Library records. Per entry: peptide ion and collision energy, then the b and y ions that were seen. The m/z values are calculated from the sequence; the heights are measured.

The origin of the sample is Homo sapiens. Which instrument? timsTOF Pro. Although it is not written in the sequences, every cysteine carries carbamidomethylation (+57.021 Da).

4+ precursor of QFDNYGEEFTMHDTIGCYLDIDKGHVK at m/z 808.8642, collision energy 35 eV
440.262 100 y4
505.204 91 b4
702.851 89 y12++
796.468 64 y7
911.495 34 y8
983.374 58 b8
1024.579 97 y9
1187.642 84 y10
1190.059 66 y20++
1254.580 66 y21++
1347.673 62 y11
1404.694 72 y12

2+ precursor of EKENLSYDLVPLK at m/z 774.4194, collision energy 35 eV
258.145 75 b2
357.250 70 y3
387.187 57 b3
456.318 70 y4
569.402 25 y5
614.314 69 b5
684.429 11 y6
701.346 53 b6
847.492 24 y7
934.524 39 y8
979.437 45 b8
1047.609 49 y9
1092.521 39 b9
1161.651 50 y10
1191.589 100 b10
1290.694 45 y11
1401.726 24 b12

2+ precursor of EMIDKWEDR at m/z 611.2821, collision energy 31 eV
261.090 40 b2
419.188 63 y3
605.268 11 y4
733.363 100 y5
803.376 39 b6
848.390 52 y6
961.474 38 y7
1047.445 40 b8

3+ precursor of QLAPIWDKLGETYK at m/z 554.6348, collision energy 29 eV
313.187 70 b3
355.690 84 y6++
411.224 70 y3
419.737 84 y7++
477.251 67 y8++
523.324 28 b5
533.308 75 b9++
540.266 50 y4
570.290 64 y9++
597.288 92 y5
626.832 93 y10++
675.359 89 y11++
676.864 70 b12++
710.372 75 y6
710.877 100 y12++
767.419 39 y13++
838.467 57 y7
953.494 68 y8
1139.573 42 y9

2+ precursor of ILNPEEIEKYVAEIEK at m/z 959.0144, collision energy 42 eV
518.282 78 y4
589.319 100 y5
851.451 91 y7
1108.589 100 y9
1229.641 91 b10